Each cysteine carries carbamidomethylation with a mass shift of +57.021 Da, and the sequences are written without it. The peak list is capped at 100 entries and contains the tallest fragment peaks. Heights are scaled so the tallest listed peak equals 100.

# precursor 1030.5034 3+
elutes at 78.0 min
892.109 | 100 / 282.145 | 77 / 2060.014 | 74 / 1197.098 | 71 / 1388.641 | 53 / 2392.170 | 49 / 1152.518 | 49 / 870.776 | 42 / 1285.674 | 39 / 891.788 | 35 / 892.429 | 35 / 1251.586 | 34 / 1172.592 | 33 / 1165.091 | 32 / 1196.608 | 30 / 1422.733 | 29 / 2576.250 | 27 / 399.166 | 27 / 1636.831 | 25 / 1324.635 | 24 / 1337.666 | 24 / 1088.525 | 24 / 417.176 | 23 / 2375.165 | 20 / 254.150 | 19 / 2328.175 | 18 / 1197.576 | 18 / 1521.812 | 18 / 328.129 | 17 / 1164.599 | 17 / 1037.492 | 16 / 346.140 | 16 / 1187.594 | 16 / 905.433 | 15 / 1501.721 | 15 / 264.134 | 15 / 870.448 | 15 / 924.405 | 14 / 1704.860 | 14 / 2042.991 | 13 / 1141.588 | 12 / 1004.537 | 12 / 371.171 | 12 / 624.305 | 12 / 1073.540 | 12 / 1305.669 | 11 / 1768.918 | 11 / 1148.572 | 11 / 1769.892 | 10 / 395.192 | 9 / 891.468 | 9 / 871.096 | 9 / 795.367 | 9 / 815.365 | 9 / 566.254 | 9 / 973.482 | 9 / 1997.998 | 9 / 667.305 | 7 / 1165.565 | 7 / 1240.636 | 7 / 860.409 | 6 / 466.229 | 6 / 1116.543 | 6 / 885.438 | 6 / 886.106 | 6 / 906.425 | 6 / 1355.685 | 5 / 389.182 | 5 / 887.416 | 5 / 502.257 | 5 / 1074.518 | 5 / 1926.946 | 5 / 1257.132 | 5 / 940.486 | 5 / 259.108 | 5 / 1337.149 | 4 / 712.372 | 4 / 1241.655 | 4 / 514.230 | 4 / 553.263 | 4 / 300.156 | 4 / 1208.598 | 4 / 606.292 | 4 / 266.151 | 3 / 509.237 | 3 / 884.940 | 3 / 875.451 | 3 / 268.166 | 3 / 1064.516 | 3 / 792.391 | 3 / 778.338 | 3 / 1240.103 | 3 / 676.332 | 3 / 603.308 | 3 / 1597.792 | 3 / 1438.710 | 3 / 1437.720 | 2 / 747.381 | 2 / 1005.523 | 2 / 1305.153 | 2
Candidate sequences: {"(-17.03)-QFSAPPSPPAEASAPAVIHVDIEQTGTGGM(+15.99)K": "99%"}
Elemental formula: C135H209N35O46S; Bonds covered: 20 of 30; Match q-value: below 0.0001; Organism: Sordaria macrospora; Observed mass: 3088.488 Da
Peak labels: b2+ at 259.108, internal PPS-H2O at 264.134, internal APP at 266.151, internal PAV at 268.166, internal PPS at 282.145, b3-H2O+ at 328.129, b3+ at 346.140, y8-H2O++ at 389.182, internal PPAE at 395.192, b4-H2O+ at 399.166, b4+ at 417.176, internal PPAEA at 466.229, y6-CH4SO+ at 502.257, y5+ at 509.237, b5+ at 514.230, internal PPAEAS at 553.263, y6+ at 566.254, y7-CH4SO+ at 603.308, y7+ at 667.305, b8-NH3+ at 778.338, y15-NH3++ at 792.391, b8+ at 795.367, y9-CH4SO+ at 860.409, y17++ at 884.940, y17++ M+1 at 885.438, b9+ at 892.429, y9+ at 924.405, y10+ at 1037.492, y11-CH4SO+ at 1088.525, y11+ at 1152.518, y24-CH4SO++ at 1164.599, y24-CH4SO++ M+1 at 1165.091, y24-H2O++ at 1187.594, y24++ at 1196.608, y25++ at 1240.103, y12+ at 1251.586, y27-CH4SO++ at 1305.153, y27++ at 1337.149, y13+ at 1388.641, y14-CH4SO+ at 1437.720, y14+ at 1501.721, y17+ at 1768.918, y19+ at 1926.946, y20+ at 1997.998, y24-CH4SO+ at 2328.175, y24-NH3+ at 2375.165, y24+ at 2392.170, y26+ at 2576.250

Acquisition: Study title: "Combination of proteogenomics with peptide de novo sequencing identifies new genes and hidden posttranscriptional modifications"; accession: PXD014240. The sample was taken from Sordaria macrospora. Sample details: strain: R19027 (wild type); genotype: wild type; genome: PRJNA391581; material: mycelium; time: 7 days; medium: BMM liquid medium; method: trypsin digestion, pH 8. The enzyme used for digestion was trypsin.